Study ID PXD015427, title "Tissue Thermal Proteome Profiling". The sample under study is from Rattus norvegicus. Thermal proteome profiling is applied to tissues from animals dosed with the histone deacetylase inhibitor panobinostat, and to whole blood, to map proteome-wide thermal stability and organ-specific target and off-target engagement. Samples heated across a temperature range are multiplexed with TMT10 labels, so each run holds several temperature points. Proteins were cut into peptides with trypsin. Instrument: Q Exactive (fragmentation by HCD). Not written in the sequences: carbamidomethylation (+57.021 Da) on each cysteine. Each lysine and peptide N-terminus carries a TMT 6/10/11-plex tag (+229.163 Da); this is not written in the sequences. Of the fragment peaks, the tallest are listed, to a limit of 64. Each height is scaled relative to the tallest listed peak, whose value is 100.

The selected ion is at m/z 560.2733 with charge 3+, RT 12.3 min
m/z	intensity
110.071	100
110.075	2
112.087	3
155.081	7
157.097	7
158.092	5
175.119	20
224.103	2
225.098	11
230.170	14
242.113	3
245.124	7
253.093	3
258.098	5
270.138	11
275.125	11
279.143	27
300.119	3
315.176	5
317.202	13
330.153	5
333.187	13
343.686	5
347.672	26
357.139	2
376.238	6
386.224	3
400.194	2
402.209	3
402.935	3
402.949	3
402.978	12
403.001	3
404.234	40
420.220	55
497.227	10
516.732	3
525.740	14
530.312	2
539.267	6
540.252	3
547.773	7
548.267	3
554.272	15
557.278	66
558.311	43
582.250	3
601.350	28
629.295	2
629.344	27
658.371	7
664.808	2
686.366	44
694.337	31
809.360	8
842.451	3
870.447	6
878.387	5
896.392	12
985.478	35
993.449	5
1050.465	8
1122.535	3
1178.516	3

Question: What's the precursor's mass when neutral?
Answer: Mass (neutral) 1677.798 Da, computed as (m/z − 1.00728) × 3.

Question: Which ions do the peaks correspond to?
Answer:
* 175.119 = y1
* 333.187 = y3
* 420.220 = y4
* 557.278 = y5
* 279.143 = y5++
* 694.337 = y6
* 347.672 = y6++
* 809.360 = y7
* 896.392 = y8
* 993.449 = y9
* 497.227 = y9++
* 1050.465 = y10
* 525.740 = y10++
* 317.202 = b1
* 404.234 = b2
* 558.311 = b4
* 629.344 = b5
* 686.366 = b6
* 870.447 = b8
* 985.478 = b9
* 1122.535 = b10
* 158.092 = y1-NH3
* 245.124 = y2-NH3
* 315.176 = y3-H2O
* 402.209 = y4-H2O
* 539.267 = y5-H2O
* 540.252 = y5-NH3
* 270.138 = y5-H2O++
* 878.387 = y8-H2O
* 516.732 = y10-H2O++
* 629.295 = y13-H2O++
* 386.224 = b2-H2O
* 664.808 = b12-H2O++
* 376.238 = a2
* 530.312 = a4
* 601.350 = a5
* 658.371 = a6
* 842.451 = a8
* 554.272 = precursor-H2O+++
* 155.081 = int PG
* 224.103 = int SPG-H2O
* 225.098 = int HS
* 242.113 = int SPG
* 253.093 = int DH
* 275.125 = int HH
* 300.119 = int PSD
* 357.139 = int GPSD
* 110.071 = H immonium
* 112.087 = R-NH3 immonium
* 230.170 = whole tag

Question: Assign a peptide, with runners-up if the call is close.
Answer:
#1 SSPGAGPSDHHSASR 0.99

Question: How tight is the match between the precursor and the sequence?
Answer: Error in ppm: -2.5 (calculated m/z 560.2747).

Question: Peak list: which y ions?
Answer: y1, y3, y4, y5, y6, y7, y8, y9 and y10.

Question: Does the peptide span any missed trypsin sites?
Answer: Missed cleavages: none.

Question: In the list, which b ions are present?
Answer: b1, b2, b4, b5, b6, b8, b9 and b10.